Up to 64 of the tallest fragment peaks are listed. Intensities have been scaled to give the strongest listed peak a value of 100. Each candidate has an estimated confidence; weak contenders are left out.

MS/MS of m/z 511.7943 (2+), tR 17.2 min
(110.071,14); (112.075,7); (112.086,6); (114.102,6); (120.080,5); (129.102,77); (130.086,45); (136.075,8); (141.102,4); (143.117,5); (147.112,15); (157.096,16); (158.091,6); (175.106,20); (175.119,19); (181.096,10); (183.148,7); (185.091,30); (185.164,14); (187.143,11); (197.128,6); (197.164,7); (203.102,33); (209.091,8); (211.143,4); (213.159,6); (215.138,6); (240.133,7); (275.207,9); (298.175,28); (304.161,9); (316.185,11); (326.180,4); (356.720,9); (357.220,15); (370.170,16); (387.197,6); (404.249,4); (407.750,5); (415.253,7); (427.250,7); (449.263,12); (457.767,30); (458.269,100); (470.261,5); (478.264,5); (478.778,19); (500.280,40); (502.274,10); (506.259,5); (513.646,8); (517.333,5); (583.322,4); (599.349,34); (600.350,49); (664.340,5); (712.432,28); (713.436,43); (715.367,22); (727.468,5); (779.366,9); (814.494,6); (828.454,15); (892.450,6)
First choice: [-18.0106]-EPSPLLEKK
How sure: 35%
Alternative assignments: something else - 65%
Fragment annotation: 129.102 (y1-H2O) | 130.086 (y1-NH3) | 147.112 (y1) | 181.096 (a2) | 275.207 (y2) | 209.091 (b2) | 814.494 (y7) | 517.333 (y4) | 727.468 (y6) | 506.259 (b5) | 478.264 (a5) | 407.750 (y7++) | 404.249 (y3)

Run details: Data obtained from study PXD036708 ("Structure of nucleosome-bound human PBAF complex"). The sample was taken from Homo sapiens. Conditions of this sample: strain: Expi293F; material: purified recombinant PBAF complex bound to acetylated nucleosome; treatment: DSS cross-linking with ADP-BeF3. Digest: trypsin. Setup: Q Exactive, HCD.